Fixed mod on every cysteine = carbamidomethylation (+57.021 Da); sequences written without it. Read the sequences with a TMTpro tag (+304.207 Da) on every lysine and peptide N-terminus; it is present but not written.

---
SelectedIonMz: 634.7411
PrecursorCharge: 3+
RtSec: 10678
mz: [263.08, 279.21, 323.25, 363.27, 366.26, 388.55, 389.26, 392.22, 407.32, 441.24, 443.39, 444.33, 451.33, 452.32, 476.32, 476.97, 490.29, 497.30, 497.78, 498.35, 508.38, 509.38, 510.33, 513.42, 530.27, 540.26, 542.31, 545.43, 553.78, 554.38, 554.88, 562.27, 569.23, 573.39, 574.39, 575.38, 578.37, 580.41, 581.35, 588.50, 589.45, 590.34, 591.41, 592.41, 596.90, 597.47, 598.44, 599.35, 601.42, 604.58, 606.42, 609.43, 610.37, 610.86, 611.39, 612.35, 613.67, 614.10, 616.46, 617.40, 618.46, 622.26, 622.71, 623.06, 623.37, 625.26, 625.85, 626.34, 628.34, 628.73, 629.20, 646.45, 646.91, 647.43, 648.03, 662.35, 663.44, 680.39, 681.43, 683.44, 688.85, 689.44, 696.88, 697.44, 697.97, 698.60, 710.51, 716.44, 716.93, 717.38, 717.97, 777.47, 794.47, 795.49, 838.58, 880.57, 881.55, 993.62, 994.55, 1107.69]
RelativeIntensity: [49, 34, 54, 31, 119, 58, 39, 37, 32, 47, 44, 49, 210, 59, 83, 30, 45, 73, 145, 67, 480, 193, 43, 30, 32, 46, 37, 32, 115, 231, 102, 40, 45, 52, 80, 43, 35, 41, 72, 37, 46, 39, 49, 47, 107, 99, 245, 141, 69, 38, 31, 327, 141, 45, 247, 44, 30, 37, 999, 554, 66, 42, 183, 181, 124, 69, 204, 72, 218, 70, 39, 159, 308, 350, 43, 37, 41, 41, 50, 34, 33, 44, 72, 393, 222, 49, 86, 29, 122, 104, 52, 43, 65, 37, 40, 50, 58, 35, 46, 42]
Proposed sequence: LLPPLLQIVCK, probability 0.90
Calculated monoisotopic mass: 1901.2033 Da
Intensity explained: 14%
Cleavages seen: 5 of 10
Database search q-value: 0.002
Measured neutral mass: 1901.201 Da
Assignments: 451.33 y1 +K, 611.39 y2 +C, 710.51 y3 +V, 628.34 b3 +LLP, 838.58 b5 +PL, 596.90 b8++ +LQI, 646.91 b9++ +V, 717.38 b10-H2O++, 476.32 y5++ or b6++, 452.32 y1 isotope, 612.35 y2 isotope

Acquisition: The sample material stems from Homo sapiens. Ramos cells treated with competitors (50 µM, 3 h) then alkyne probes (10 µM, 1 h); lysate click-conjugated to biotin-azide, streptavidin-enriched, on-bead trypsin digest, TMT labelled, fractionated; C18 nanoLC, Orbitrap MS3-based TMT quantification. Experimental condition: strain: Ramos; material: cells; extract: streptavidin enrichment of probe-labelled proteins (protein-directed ABPP); method: TMT multiplex, MS3, Orbitrap; multiplexed conditions: DMSO or competitors FWG-1A, FWG-1B, FWG-2A, FWG-2B (50 µM, 3 h) followed by alkyne probes FWG-3A, FWG-3B, FWG-4A, FWG-4B (10 µM, 1 h); fraction: 02. enzyme=trypsin. How were the ions fragmented? By CID. The fragment scans are low resolution (about ±0.5 m/z).